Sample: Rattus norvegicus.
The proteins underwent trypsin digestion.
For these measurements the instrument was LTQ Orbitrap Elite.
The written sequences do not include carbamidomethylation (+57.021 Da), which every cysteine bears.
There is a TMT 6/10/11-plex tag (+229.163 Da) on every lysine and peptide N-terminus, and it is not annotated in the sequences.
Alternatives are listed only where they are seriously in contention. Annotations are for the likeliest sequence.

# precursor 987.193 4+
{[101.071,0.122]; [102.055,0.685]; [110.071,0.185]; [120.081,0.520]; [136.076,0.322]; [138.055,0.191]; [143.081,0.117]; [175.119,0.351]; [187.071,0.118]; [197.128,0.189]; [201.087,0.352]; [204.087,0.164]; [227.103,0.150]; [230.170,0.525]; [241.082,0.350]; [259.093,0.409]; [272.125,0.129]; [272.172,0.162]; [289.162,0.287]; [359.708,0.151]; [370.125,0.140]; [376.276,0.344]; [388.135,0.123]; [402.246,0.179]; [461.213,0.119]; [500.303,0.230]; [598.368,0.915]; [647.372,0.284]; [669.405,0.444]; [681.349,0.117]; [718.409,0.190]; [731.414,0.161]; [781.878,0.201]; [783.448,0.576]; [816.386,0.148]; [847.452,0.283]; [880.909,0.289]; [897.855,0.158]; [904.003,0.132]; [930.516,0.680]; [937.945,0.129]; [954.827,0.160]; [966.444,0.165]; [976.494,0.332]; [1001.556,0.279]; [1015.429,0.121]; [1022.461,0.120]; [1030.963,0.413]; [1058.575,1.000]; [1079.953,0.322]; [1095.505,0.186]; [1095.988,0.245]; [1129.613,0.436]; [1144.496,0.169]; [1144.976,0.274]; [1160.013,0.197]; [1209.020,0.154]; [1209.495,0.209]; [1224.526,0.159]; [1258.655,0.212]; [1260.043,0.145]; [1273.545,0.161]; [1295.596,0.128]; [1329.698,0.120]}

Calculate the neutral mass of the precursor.
The calculation (m/z − 1.00728) × 4 returns 3944.743 Da.

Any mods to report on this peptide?
Yes. Modification(s): phosphorylation on S13.

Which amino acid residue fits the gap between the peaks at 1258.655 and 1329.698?
The observed gap, 71.043, agrees with the residue mass of alanine (A), 71.037.

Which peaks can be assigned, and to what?
y10+ at 1058.575 | y5+ at 598.368 | E immonium at 102.055 | y8+ at 930.516 | y7+ at 783.448 | intact tag at 230.170 | F immonium at 120.081 | y6+ at 669.405 | y11+ at 1129.613 | b17-H3PO4++ at 1030.963 | internal EE at 259.093 | internal AE at 201.087 | y1+ at 175.119 | internal EE-H2O at 241.082 | b7+ at 976.494 | b17++ at 1079.953 | b14-H3PO4++ at 880.909 | y2+ at 289.162 | b4+ at 647.372 | b6+ at 847.452 | y9+ at 1001.556 | b3+ at 500.303 | y12+ at 1258.655 | b12++ at 781.878 | b19-H3PO4++ at 1160.013 | b5+ at 718.409 | internal PV at 197.128 | y3+ at 402.246 | b16-H3PO4++ at 966.444 | b20-H3PO4++ at 1224.526 | internal EP at 227.103 | b13-H3PO4++ at 816.386 | b21-H3PO4++ at 1260.043 | internal EEE-H2O at 370.125 | internal EAA at 272.125 | internal EEE at 388.135 | b16++ at 1015.429 | y13+ at 1329.698 | internal GE at 187.071 | internal AA at 143.081

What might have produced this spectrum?
GVNFAEEPMRSDS[+79.9663]ENGEEEEAAEAGAFNAPVINR [high, 85%] or GVNFAEEPMRS[+79.9663]DSENGEEEEAAEAGAFNAPVINR [very low, 10%]
Too few site-determining ions to place the modification firmly.

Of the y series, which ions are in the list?
y1, y2, y3, y5, y6, y7, y8, y9, y10, y11, y12 and y13.

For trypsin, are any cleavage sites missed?
1 skipped, after R10.